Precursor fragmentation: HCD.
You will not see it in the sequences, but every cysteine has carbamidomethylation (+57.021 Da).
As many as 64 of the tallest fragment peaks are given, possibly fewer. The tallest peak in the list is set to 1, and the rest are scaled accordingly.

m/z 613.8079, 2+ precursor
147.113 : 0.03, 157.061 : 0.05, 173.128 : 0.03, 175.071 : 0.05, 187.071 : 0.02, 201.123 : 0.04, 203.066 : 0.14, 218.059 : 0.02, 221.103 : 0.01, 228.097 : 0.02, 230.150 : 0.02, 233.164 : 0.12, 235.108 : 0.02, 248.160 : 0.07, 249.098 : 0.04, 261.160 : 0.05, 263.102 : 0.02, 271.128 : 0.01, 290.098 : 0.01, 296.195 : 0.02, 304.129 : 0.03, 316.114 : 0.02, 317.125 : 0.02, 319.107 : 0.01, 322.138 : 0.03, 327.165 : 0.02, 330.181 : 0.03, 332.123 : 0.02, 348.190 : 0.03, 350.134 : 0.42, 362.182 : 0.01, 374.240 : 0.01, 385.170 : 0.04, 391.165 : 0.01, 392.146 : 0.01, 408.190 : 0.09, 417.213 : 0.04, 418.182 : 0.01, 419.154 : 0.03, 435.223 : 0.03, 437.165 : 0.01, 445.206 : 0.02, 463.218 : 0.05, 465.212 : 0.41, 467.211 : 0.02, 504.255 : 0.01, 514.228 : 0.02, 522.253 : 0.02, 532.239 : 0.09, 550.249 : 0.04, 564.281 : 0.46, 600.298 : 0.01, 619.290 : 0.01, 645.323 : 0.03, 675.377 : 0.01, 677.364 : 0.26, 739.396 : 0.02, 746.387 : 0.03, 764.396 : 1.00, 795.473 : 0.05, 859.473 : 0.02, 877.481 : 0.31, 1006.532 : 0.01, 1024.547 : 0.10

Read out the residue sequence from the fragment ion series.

Precursor neutral mass is 1225.601 Da (m/z 613.8079, charge state 2+).

y series, C-terminal residue first, counted from water plus a proton (19.018):
y1 147.113: +128.095 = K
y2 248.160: +101.047 = T
y3 408.190: +160.030 = C(+57.02)
y4 465.212: +57.022 = G
y5 564.281: +99.069 = V
y6 677.364: +113.083 = L/I
y7 764.396: +87.032 = S
y8 877.481: +113.085 = L/I
y9 1024.547: +147.066 = F
Interval from the last y ion to the full peptide (MH+): 202.06 = a gap consistent with A + M, or D + S

b ladder as read from the N-terminus, with a proton (1.007) as the base:
b2 203.066: +202.059 = a gap consistent with A + M, or D + S
b3 350.134: +147.068 = F
b4 463.218: +113.084 = L/I
b5 550.249: +87.031 = S

These steps get as far as <gap 202.059>FLSLVGCTK, leaving the gaps open. I and L are not distinguished.

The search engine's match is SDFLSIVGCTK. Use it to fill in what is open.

SD weighs 202.059, for the gap of 202.059.
The peptide's calculated mass is 1225.601 Da.

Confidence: 99%
Annotated peaks: [(764.396, "y7"), (564.281, "y5"), (350.134, "b3"), (465.212, "y4"), (877.481, "y8"), (677.364, "y6"), (203.066, "b2"), (233.164, "FL-CO internal"), (1024.547, "y9"), (408.190, "y3"), (532.239, "b5-H2O"), (248.160, "y2"), (175.071, "a2"), (261.160, "FL internal"), (463.218, "b4"), (201.123, "LS internal"), (550.249, "b5"), (435.223, "a4"), (330.181, "y6-H2O++"), (147.113, "y1"), (746.387, "y7-H2O"), (322.138, "a3"), (348.190, "FLS internal"), (645.323, "b6-H2O"), (173.128, "LS-CO internal"), (263.102, "DF internal"), (859.473, "y8-H2O"), (332.123, "b3-H2O"), (317.125, "VGC internal"), (235.108, "DF-CO internal"), (230.150, "y2-H2O"), (218.059, "GC internal"), (445.206, "b4-H2O"), (522.253, "a5"), (391.165, "y3-NH3"), (319.107, "GCT internal"), (1006.532, "y9-H2O")]